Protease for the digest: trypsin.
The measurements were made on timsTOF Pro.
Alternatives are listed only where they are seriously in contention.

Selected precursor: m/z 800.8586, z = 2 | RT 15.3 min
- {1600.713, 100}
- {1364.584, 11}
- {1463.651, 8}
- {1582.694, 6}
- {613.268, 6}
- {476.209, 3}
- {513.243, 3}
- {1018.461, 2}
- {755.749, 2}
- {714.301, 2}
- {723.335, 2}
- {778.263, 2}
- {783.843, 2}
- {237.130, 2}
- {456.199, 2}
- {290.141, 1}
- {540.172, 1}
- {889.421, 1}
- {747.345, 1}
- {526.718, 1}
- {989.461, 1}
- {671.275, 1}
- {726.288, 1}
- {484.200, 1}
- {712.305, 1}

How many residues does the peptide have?
Its length is 13 residues.

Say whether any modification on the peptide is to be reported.
Yes, this peptide has carbamidomethylation on C4.

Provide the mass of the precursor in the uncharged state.
The neutral mass is 1599.703 Da, from (m/z − 1.00728) × 2.

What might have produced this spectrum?
HVSC(+57.02)VEYIHGEDR (high)

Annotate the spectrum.
290.141 y2, 476.209 y4, 613.268 y5, 889.421 y7, 1018.461 y8, 1364.584 y11, 1463.651 y12, 237.130 b2, 484.200 b4, 712.305 b6, 723.335 y12-H2O++, 456.199 a4, 1600.713 precursor

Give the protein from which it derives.
A disintegrin and metalloproteinase with thrombospondin motifs 13 (adamts13, A0A1S3NJZ7, Salmo salar), residues 1166 to 1178.

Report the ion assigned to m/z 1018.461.
The ion y8 gives the peak at m/z 1018.461; it corresponds to the last 8 residues (EYIHGEDR), charge 1+.

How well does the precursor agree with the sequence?
The calculated m/z comes out at 800.8623, for an error of -4.6 ppm.